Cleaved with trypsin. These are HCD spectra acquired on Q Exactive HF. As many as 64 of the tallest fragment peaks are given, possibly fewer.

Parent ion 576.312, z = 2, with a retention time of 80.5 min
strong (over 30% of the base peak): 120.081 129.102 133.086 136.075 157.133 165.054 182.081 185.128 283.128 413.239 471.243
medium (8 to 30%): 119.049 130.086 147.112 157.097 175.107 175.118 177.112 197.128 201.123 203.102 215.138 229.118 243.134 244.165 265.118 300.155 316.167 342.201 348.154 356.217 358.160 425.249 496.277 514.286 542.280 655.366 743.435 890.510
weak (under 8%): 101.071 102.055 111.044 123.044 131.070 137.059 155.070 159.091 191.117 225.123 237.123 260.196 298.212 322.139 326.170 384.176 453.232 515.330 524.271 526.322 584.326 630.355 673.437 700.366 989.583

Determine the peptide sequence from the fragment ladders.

Precursor m/z 576.312, charge 2+, neutral mass 1150.609 Da.

y series, C-terminal residue first, counted from water plus a proton (19.018):
y1 182.081: +163.063 = Y
y2 283.128: +101.047 = T
y3 384.176: +101.048 = T
Going from the last y ion to the whole peptide (MH+): 767.44 = a gap, left open

b fragments, read from the N-terminus, starting with one proton (1.007):
b2 185.128: +184.121 = a gap (could be A + L/I, in either order)
b3 298.212: +113.084 = L/I
b4 413.239: +115.027 = D
b5 526.322: +113.083 = L/I
b6 655.366: +129.044 = E

From b 655.366, y 384.176 and the neutral mass: 113.08 = L/I

Together the steps give {184.121}LDLELTTY, with each open stretch written as its mass. Each L may be isoleucine.

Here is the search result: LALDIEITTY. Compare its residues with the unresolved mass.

184.121 = LA (calculated 184.121)
The whole peptide comes to 1150.612 Da, against 1150.609 measured.

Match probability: 99%
Fragment matches: {"y1 +Y": 182.081, "y2 +T": 283.128, "y3 +T": 384.176, "b2 +LA": 185.128, "b3 +L": 298.212, "b4 +D": 413.239, "b5 +I": 526.322, "b6 +E": 655.366, "y2-H2O": 265.118, "a2": 157.133, "int(ALD)": 300.155, "int(LDI)": 342.201, "int(IEI)": 356.217, "int(DIE)": 358.160, "int(LDIE)": 471.243, "imm E": 102.055, "imm Y": 136.075}